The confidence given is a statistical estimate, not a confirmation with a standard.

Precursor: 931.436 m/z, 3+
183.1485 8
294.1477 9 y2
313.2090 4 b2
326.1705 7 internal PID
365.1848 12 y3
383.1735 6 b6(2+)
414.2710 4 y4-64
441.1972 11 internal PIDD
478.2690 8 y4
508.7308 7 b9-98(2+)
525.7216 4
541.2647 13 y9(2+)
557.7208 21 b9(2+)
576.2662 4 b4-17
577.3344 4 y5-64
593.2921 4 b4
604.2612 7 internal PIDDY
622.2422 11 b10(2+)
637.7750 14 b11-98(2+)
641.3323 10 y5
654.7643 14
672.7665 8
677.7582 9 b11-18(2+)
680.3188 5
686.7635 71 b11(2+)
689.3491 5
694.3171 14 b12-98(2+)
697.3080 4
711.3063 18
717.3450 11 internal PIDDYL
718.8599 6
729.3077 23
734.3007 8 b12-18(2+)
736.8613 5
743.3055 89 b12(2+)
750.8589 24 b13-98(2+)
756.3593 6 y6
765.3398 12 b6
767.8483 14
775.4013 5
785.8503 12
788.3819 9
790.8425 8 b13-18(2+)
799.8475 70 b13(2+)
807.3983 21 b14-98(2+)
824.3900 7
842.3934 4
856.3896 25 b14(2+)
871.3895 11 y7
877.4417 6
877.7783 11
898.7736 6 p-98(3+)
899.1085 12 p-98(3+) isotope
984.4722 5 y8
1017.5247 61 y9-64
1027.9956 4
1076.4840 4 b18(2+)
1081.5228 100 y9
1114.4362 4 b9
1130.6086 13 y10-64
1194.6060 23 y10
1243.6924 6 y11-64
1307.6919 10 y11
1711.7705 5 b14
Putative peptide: RRS[Phospho]LGDM[Oxidation]SDEELLLPIDDYLAM[Oxidation]K
Posterior probability: 0.98
Molecular formula: C115H191N30O44PS2
Intensity explained: 82%
Bonds covered: 16 of 22

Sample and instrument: Sample from Mus musculus. The study asks how exercise at different times of day affects endurance capacity and signaling in mouse skeletal muscle, and whether timed voluntary wheel running resets the circadian clock. Muscle from mice exercised at different daytimes was profiled by transcriptomics, TMT proteomics and phosphoproteomics.